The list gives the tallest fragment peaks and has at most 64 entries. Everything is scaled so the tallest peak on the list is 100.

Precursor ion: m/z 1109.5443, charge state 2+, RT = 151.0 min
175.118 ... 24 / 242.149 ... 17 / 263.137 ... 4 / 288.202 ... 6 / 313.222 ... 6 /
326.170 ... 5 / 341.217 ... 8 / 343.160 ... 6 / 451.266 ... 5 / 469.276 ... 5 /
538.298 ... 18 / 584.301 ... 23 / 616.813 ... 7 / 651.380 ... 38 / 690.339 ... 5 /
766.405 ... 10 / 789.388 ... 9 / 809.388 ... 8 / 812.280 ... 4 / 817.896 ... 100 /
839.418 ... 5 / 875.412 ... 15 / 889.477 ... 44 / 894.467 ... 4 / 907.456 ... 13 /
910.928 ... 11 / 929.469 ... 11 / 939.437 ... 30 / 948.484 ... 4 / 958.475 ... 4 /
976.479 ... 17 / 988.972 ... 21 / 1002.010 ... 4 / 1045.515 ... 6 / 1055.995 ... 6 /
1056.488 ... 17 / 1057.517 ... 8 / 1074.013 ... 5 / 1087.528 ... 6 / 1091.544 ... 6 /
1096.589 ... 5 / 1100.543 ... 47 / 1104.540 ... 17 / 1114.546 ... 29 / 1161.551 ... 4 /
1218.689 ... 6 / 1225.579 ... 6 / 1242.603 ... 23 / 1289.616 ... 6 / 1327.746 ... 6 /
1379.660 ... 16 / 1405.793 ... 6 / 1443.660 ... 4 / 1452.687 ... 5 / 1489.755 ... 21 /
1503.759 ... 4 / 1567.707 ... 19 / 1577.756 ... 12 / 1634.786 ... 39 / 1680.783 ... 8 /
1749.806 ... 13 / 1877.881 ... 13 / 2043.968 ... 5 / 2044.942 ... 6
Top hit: AGIVGADGPTHQGQYDISYLR [0.99]
Modifications: none
Molecular formula: C97H148N28O32
Precursor mass error: -3.3 ppm
Explained intensity: 79%
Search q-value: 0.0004
Observed mass: 2217.074 Da
Order not shown by the fragments: P9-T10
Peak identities: 175.118 is y1, 242.149 is b3, 288.202 is y2, 313.222 is a4, 341.217 is b4, 343.160 is int(VGAD), 451.266 is y3, 469.276 is b6, 538.298 is y4, 584.301 is b7, 651.380 is y5, 690.339 is y11^2+, 766.405 is y6, 789.388 is y13^2+, 809.388 is y14-NH3^2+, 817.896 is y14^2+, 839.418 is b10, 875.412 is y15^2+, 910.928 is y16^2+, 929.469 is y7, 939.437 is y17^2+, 948.484 is a11, 958.475 is b11-H2O, 976.479 is b11, 988.972 is y18^2+, 1045.515 is y19^2+, 1057.517 is y8, 1074.013 is y20^2+, 1100.543 is precursor-H2O^2+, 1104.540 is b12, 1114.546 is y9, 1161.551 is b13, 1225.579 is y10-NH3, 1242.603 is y10, 1289.616 is b14, 1379.660 is y11, 1452.687 is b15, 1567.707 is b16, 1577.756 is y13, 1634.786 is y14, 1680.783 is b17, 1749.806 is y15, 1877.881 is y17, 2043.968 is b20

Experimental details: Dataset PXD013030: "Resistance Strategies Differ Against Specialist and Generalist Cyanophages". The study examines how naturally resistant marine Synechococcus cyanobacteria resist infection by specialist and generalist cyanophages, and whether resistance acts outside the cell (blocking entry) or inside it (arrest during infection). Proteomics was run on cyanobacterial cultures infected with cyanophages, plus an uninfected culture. Recorded for this sample: organism: Synechococcus; treatment: cyanophage infection. The protease used was trypsin. Tandem mass spectra were obtained on Q Exactive by means of HCD fragmentation.